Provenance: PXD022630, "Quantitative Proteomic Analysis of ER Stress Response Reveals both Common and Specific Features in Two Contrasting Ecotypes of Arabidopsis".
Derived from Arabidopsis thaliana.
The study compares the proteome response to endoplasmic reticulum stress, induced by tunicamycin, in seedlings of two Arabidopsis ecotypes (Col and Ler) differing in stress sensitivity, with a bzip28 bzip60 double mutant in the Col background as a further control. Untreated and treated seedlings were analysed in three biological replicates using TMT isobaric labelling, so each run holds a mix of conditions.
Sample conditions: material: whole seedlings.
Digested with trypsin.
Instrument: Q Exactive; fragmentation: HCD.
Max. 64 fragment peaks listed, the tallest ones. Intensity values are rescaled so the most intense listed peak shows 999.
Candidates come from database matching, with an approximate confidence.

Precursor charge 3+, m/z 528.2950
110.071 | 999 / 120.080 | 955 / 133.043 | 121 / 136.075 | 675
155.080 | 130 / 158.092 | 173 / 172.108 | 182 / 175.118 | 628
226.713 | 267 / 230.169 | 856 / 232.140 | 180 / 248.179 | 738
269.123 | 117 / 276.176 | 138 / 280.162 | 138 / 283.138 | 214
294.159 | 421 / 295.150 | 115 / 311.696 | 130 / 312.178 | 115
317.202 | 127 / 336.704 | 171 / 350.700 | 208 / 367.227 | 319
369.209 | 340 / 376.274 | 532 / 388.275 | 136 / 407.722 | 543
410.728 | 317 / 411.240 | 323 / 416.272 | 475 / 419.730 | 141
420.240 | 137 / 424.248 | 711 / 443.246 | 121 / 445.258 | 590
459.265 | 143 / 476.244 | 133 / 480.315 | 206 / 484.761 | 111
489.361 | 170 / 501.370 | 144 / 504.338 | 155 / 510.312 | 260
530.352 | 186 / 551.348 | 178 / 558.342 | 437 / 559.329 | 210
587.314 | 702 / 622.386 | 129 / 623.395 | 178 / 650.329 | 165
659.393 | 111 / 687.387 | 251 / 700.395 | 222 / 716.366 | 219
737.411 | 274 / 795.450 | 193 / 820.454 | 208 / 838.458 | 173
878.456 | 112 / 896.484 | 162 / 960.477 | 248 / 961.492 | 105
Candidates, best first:
1) [TMT6plex]-TNIETGDIVVHR (prob. 99%)
Modified residues: a TMT 6/10/11-plex tag on the N-terminus
Precursor mass error: -2.9 ppm
Bonds covered: 9 of 11
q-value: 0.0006
Measured neutral mass: 1581.863 Da
Labelled peaks:
- immonium H, 110.071
- intact tag, 230.169
- y1, 175.118
- b2, 445.258
- b3, 558.342
- y3, 411.240
- y4, 510.312
- b4, 687.387
- b7, 960.477
- y7, 795.450
- a3, 530.352
- y5, 623.395
- y1-NH3, 158.092
- y8, 896.484
- y2-NH3, 295.150
- y2, 312.178
- a4, 659.393
- b7+i, 961.492